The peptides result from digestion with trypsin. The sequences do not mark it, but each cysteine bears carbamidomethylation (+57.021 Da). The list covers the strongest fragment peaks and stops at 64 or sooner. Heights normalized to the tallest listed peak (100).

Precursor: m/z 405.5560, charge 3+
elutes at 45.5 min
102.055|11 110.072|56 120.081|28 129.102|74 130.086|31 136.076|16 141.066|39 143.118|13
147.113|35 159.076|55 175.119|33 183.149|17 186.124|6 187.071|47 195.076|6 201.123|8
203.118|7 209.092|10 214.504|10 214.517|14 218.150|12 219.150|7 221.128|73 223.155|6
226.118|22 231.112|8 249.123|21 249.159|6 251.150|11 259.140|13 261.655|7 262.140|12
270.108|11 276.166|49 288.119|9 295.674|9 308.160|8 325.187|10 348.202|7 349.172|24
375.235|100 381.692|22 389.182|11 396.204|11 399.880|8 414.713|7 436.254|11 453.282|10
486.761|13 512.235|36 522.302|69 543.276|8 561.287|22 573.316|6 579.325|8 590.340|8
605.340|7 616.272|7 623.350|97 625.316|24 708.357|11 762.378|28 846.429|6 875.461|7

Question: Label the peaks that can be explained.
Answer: [(147.11, "y1"), (262.14, "y2"), (349.17, "y3"), (512.24, "y4"), (625.32, "y5"), (762.38, "y6"), (381.69, "y6++"), (875.46, "y7"), (486.76, "y8++"), (453.28, "b4"), (590.34, "b5"), (295.67, "b5++"), (129.10, "y1-H2O"), (130.09, "y1-NH3"), (226.12, "b2-NH3"), (436.25, "b4-NH3"), (573.32, "b5-NH3"), (399.88, "precursor-NH3+++"), (325.19, "int NPI"), (348.20, "int PIH"), (110.07, "imm. H"), (136.08, "imm. Y")]

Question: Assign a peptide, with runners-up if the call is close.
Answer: KNPIHLYSDK - 99%